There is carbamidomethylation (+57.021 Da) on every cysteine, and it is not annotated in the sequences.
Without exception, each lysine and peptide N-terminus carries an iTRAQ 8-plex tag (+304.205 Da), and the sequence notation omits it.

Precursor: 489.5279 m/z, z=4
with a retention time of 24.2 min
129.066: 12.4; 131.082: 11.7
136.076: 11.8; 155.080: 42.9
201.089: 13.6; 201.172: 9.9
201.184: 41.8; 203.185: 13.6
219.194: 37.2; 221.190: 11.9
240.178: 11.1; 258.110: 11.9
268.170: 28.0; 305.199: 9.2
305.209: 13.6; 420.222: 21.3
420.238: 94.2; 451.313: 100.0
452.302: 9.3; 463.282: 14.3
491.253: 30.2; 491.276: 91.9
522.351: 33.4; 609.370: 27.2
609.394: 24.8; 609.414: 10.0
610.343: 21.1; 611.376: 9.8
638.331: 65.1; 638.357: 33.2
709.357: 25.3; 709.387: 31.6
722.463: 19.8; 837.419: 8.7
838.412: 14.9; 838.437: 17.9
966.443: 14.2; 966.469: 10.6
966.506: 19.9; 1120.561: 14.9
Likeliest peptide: DAFAEQPGLLSAK
Chance of being right: 0.99
PTMs: only the fixed ones | Molecular formula: C74[13C]14H143N21[15N]2O26 | Precursor mass error: -8.2 ppm | Share of listed intensity explained: 60% | Cleavages seen: 11 of 12 | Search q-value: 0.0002 | Residues whose order the peaks leave open: P7-G8
Peak labels:
129.066: 12.4 = unknown; 131.082: 11.7 = unknown
136.076: 11.8 = unknown; 155.080: 42.9 = int PG
201.089: 13.6 = int AE; 201.172: 9.9 = unknown
201.184: 41.8 = unknown; 203.185: 13.6 = unknown
219.194: 37.2 = unknown; 221.190: 11.9 = unknown
240.178: 11.1 = unknown; 258.110: 11.9 = int EQ
268.170: 28.0 = int PGL; 305.199: 9.2 = y3++
305.209: 13.6 = tag ion; 420.222: 21.3 = unknown
420.238: 94.2 = b1; 451.313: 100.0 = y1
452.302: 9.3 = unknown; 463.282: 14.3 = a2
491.253: 30.2 = unknown; 491.276: 91.9 = b2
522.351: 33.4 = y2; 609.370: 27.2 = unknown
609.394: 24.8 = y3; 609.414: 10.0 = unknown
610.343: 21.1 = a3; 611.376: 9.8 = unknown
638.331: 65.1 = unknown; 638.357: 33.2 = b3
709.357: 25.3 = unknown; 709.387: 31.6 = b4
722.463: 19.8 = y4; 837.419: 8.7 = unknown
838.412: 14.9 = unknown; 838.437: 17.9 = b5
966.443: 14.2 = unknown; 966.469: 10.6 = b6
966.506: 19.9 = unknown; 1120.561: 14.9 = b8

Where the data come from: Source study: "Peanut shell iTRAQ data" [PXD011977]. Species of origin: Arachis hypogaea. Experimental condition: run type: fraction series; material: shell; extract: high-pH reversed-phase peptide fraction; itraq channels: mixed treatment conditions. Proteolysis was carried out with trypsin. MS/MS acquired on TripleTOF 5600.